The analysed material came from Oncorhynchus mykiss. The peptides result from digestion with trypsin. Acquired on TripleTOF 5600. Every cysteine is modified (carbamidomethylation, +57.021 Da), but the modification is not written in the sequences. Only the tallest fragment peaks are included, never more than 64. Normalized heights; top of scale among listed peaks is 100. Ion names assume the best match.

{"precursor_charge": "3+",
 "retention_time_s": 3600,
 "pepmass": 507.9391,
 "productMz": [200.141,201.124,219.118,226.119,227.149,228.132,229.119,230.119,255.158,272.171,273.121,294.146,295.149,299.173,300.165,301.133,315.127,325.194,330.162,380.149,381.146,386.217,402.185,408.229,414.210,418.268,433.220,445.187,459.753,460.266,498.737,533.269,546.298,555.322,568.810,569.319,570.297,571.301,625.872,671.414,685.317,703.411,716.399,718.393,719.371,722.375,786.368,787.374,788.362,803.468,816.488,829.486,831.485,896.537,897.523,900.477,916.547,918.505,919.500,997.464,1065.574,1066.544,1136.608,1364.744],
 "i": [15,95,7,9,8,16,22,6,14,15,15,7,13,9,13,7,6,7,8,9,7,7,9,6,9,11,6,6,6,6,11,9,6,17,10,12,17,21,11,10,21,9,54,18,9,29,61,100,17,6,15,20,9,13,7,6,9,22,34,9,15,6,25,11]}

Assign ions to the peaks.
418.268,y4
555.322,y5
718.393,y6
831.485,y7
918.505,y8
459.753,y8^2
1065.574,y9
1136.608,y10
568.810,y10^2
273.121,b3
200.141,y2-18
201.124,y2-17
299.173,internal-ANL

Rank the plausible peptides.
{"SANLAFSLYHTVAK": "99%"}

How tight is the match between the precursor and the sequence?
Computed m/z 507.9402, giving -2.1 ppm error.

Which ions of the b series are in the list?
b3.

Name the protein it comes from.
Serpin H1 (HSP47, Q5DW60), residues 35 to 48 (not unique: other genes encoding it, 2).